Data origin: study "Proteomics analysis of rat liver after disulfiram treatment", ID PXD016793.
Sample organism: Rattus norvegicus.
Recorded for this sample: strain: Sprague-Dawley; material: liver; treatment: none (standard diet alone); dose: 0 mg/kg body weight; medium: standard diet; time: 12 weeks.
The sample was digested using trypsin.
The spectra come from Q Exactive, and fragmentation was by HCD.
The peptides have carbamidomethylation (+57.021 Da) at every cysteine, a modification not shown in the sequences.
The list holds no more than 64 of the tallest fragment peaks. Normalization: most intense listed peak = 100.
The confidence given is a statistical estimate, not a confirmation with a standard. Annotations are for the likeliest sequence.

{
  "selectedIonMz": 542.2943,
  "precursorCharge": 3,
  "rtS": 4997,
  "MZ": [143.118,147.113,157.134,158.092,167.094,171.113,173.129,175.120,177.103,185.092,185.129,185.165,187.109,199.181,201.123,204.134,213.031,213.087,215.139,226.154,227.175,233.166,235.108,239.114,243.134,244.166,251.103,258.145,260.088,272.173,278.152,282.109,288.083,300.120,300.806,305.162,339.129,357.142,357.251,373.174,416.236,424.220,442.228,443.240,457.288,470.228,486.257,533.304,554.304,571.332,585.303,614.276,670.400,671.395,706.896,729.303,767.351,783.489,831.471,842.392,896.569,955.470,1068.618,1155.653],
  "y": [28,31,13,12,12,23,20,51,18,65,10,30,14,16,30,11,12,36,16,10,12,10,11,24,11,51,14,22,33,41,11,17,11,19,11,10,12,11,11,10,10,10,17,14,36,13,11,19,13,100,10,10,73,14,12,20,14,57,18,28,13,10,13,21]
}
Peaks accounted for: 571.332 (y5); 670.400 (y6); 185.092 (a2); 783.489 (y7); 175.120 (y1); 272.173 (y2); 213.087 (b2); 457.288 (y4); 260.088 (internal SGD); 201.123 (internal LS); 143.118 (internal GL-CO); 842.392 (b9); 171.113 (internal GL); 258.145 (internal SGL); 1155.653 (y11); 173.129 (internal LS-CO); 729.303 (b8); 300.120 (b3); 282.109 (b3-H2O); 442.228 (a5); 199.181 (internal IL-CO); 1068.618 (y10); 896.569 (y8); 554.304 (y5-NH3); 470.228 (b5); 158.092 (y1-NH3); 339.129 (b4-H2O); 227.175 (internal IL); 706.896 (y14++); 357.142 (b4); 614.276 (b7); 226.154 (internal KP); 373.174 (internal LSGD); 955.470 (b10)
Sequences that fit:
1. DPSGLSGDILVNGKPR	fairly high
2. PDSGLSGDILVNGKPR	very low
Monoisotopic mass: 1623.8580 Da
Error: +1.9 ppm
Matched intensity: 66%
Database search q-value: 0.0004
Precursor neutral mass: 1623.861 Da
Stretches of unproven order: D1-P2, G13-K14